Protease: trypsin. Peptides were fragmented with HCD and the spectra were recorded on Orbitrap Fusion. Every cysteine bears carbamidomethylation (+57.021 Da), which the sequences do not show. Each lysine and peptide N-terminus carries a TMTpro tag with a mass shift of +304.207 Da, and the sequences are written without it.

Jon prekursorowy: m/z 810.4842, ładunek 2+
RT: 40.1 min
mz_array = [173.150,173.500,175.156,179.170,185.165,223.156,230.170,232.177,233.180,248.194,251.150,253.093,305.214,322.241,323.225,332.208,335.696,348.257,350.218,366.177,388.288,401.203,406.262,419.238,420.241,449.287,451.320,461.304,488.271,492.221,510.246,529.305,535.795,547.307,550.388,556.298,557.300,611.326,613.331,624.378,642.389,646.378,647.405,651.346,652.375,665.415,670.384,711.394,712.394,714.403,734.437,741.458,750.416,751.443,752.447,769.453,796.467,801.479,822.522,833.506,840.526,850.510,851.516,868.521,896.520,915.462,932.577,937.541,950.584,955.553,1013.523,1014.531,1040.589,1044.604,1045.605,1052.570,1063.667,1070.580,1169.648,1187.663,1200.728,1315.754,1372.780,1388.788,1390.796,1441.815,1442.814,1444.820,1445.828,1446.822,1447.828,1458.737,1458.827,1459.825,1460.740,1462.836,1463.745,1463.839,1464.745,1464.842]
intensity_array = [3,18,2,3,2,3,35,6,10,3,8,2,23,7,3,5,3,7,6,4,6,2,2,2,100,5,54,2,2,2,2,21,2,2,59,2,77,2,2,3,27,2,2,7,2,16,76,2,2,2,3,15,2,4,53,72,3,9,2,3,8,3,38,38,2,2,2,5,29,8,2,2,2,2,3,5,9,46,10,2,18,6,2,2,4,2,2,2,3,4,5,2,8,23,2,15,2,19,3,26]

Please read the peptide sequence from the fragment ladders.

The neutral mass is 1618.954 Da for the 2+ precursor at m/z 810.4842.

y fragments, read from the C-terminus, starting with one water and one proton (19.018):
y1 451.320: +432.302 = K(+304.21)
y2 550.388: +99.068 = V
y3 665.415: +115.027 = D
y4 752.447: +87.032 = S
y5 851.516: +99.069 = V
y6 950.584: +99.068 = V
y7 1063.667: +113.083 = L/I
y8 1200.728: +137.061 = H
Gap between the last y ion and the whole peptide (MH+): 419.23 = D with the terminal +304.21

b ladder as read from the N-terminus, with a proton (1.007) as the base:
b1 420.241: +419.234 = D with the terminal +304.21
b2 557.300: +137.059 = H
b3 670.384: +113.084 = L/I
b4 769.453: +99.069 = V
b5 868.521: +99.068 = V
b6 955.553: +87.032 = S
b7 1070.580: +115.027 = D
b8 1169.648: +99.068 = V
From the last b ion to the whole peptide (MH+ - H2O): 432.30 = K(+304.21)

The sequence assigned to this spectrum is DHLVVSDVK, and its computed mass is 1618.954 Da. The masses do not tell L from I, so that choice is not read from the ladders.

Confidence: high
Identified fragments: {"y1+": 451.320, "y2+": 550.388, "y3+": 665.415, "y4+": 752.447, "y5+": 851.516, "y6+": 950.584, "y7+": 1063.667, "y8+": 1200.728, "b1+": 420.241, "b2+": 557.300, "b3+": 670.384, "b4+": 769.453, "b5+": 868.521, "b6+": 955.553, "b7+": 1070.580, "b7++": 535.795, "b8+": 1169.648, "y3-H2O+": 647.405, "y4-H2O+": 734.437, "y5-H2O+": 833.506, "y6-H2O+": 932.577, "b3-H2O+": 652.375, "b4-H2O+": 751.443, "b5-H2O+": 850.510, "b6-H2O+": 937.541, "b7-H2O+": 1052.570, "a2+": 529.305, "a3+": 642.389, "a4+": 741.458, "a5+": 840.526, "p-H2O++": 801.479, "int HL-CO": 223.156, "int HL": 251.150, "int HLV": 350.218, "int VVSD": 401.203, "int HLVV": 449.287, "cleaved tag": 305.214}